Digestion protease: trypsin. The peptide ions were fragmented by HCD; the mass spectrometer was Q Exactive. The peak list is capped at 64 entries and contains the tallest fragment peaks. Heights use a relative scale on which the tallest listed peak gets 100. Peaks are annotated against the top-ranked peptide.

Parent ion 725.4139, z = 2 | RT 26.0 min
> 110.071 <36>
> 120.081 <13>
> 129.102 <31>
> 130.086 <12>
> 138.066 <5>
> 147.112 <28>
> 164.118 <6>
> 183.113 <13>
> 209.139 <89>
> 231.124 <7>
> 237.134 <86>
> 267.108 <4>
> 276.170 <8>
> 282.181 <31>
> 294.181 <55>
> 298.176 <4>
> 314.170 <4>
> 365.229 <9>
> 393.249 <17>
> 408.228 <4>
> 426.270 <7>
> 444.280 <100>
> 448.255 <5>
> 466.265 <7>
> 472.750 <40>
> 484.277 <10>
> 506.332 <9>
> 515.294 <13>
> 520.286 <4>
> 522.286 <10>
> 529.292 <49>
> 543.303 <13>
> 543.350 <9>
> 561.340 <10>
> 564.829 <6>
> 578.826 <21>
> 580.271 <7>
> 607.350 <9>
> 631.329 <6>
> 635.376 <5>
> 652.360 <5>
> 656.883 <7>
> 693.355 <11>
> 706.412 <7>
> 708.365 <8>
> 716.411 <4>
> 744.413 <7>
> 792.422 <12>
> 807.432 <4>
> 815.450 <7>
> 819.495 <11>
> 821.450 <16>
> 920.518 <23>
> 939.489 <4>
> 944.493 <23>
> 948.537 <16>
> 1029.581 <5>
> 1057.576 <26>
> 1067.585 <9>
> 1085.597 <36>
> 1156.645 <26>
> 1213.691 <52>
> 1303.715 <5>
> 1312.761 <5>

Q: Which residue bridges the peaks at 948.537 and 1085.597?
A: The gap amounts to 137.060; the matching residue is histidine (H) at residue mass 137.059.

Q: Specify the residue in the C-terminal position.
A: Residue: lysine (K).

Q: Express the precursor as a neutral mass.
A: 1448.813 Da. Working: subtract the proton mass 1.00728 from the m/z, then multiply by 2.

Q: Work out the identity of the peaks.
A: 110.071 Imm-H; 120.081 Imm-F; 129.102 y1-H2O+; 130.086 y1-NH3+; 147.112 y1+; 209.139 a2+; 237.134 b2+; 267.108 internal HE; 276.170 y2-H2O+; 294.181 y2+; 314.170 internal ELA; 365.229 b3+; 393.249 y3+; 408.228 b7++; 472.750 b8++; 484.277 b4-H2O+; 506.332 y4+; 520.286 b9-H2O++; 529.292 b9++; 543.303 y9++; 578.826 b10++; 607.350 y10++; 631.329 b5+; 635.376 y5+; 652.360 b11++; 656.883 y11++; 706.412 y6+; 716.411 parent-H2O++; 744.413 b6+; 815.450 b7+; 819.495 y7+; 944.493 b8+; 948.537 y8+; 1029.581 a9+; 1057.576 b9+; 1067.585 y9-H2O+; 1085.597 y9+; 1156.645 b10+; 1213.691 y10+; 1303.715 b11+; 1312.761 y11+

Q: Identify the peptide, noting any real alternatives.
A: HVKHELAEIVFK
Confidence: 99%

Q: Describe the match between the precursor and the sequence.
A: We calculate m/z 725.4143, so the error is -0.5 ppm.